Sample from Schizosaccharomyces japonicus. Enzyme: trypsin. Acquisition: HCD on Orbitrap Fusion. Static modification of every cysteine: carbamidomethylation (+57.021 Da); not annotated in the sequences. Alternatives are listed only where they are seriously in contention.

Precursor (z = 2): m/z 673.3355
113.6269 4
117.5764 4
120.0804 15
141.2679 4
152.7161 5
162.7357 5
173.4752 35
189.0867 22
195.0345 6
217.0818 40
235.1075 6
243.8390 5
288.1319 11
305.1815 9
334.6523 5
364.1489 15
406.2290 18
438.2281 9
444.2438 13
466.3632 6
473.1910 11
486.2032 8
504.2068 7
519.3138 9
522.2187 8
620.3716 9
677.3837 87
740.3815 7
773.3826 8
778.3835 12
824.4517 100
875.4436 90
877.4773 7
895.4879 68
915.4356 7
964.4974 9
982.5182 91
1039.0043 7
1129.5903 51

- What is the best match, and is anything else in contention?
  {"SEFSAFGTITSAK": "very high, 99%"}

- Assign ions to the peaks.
  120.0804 imm(F) | 189.0867 a2 | 217.0818 b2 | 235.1075 int. FS | 305.1815 y3 | 364.1489 b3 | 406.2290 y4 | 504.2068 b5-H2O | 519.3138 y5 | 522.2187 b5 | 677.3837 y7 | 824.4517 y8 | 877.4773 y9-H2O | 895.4879 y9 | 982.5182 y10 | 1129.5903 y11